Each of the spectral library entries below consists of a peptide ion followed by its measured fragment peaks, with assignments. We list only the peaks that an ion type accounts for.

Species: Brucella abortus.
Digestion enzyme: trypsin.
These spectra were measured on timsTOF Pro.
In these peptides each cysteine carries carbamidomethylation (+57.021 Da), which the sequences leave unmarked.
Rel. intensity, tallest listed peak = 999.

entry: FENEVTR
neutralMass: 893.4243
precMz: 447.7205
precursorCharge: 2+
mzs: [249.1240, 259.1425, 276.1661, 277.1186, 343.1610, 375.2353, 391.1619, 472.2003, 504.2764, 520.2025, 600.3161, 601.2932, 618.3209, 729.3534, 730.3359, 747.3636]
intensities: [102, 24, 57, 81, 38, 144, 35, 10, 195, 25, 13, 168, 999, 81, 98, 411]
ion: ["a2", "y2-NH3", "y2", "b2", "NEV internal", "y3", "b3", "ENEV internal", "y4", "b4", "y5-H2O", "y5-NH3", "y5", "y6-H2O", "y6-NH3", "y6"]
P(correct): 0.99

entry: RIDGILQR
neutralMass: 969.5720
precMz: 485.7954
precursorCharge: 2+
mzs: [286.1518, 385.2176, 538.2964, 586.3669, 651.3837, 668.4116, 701.3989, 796.4696, 797.4584, 814.4760, 970.5815]
intensities: [17, 41, 21, 105, 27, 44, 39, 34, 22, 36, 999]
ion: ["y2-NH3", "b3", "b5-NH3", "y5", "b6-NH3", "b6", "y6", "b7", "y7-NH3", "y7", "precursor"]
P(correct): 0.99